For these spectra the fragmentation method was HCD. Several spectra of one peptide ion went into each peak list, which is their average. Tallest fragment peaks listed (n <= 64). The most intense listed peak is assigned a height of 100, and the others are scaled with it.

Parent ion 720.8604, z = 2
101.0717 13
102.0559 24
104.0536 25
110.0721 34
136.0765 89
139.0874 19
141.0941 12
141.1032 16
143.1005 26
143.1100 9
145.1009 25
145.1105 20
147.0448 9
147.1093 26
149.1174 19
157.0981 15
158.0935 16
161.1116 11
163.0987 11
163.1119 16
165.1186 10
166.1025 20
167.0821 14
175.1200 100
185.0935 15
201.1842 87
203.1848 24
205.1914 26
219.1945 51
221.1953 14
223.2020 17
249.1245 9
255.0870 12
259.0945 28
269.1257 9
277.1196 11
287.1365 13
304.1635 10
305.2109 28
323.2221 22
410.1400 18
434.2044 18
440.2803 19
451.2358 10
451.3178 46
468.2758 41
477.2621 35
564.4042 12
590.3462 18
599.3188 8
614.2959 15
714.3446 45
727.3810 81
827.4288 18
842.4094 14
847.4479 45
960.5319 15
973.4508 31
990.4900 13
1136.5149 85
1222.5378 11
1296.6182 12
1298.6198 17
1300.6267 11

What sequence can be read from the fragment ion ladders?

Charge 2+ and m/z 720.8604 put the neutral mass of the precursor at 1439.706 Da.

Series: y; read from: C-terminus; start: water plus a proton (19.018):
y1 175.1200: +156.1022 = R
y2 304.1635: +129.0435 = E
y3 451.2358: +147.0723 = F
y4 614.2959: +163.0601 = Y
y5 727.3810: +113.0851 = L/I
y6 842.4094: +115.0284 = D
y7 973.4508: +131.0414 = M
From the final y ion to the whole peptide (MH+): 467.26 = Y with the terminal +304.21

Here is the b series, read from the N-terminus and starting from a proton (1.007):
b1 468.2758: +467.2685 = Y with the terminal +304.21
b2 599.3188: +131.0430 = M
b3 714.3446: +115.0258 = D
b4 827.4288: +113.0842 = L/I
b5 990.4900: +163.0612 = Y
What is left from the last b ion to MH+ less water: 432.21 = an unresolved gap

It matches [iTRAQ8plex]-YMDLYFER, which is 1439.706 Da by calculation. The mass differences alone cannot distinguish L from I.

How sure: confident, 99%
Identified fragments:
- 175.1200: y1
- 136.0765: imm Y
- 727.3810: y5
- 714.3446: b3
- 468.2758: b1
- 973.4508: y7
- 305.2109: cleaved tag
- 104.0536: imm M
- 102.0559: imm E
- 440.2803: a1
- 827.4288: b4
- 434.2044: y3-NH3
- 158.0935: y1-NH3
- 614.2959: y4
- 842.4094: y6
- 287.1365: y2-NH3
- 990.4900: b5
- 451.2358: y3
- 304.1635: y2
- 599.3188: b2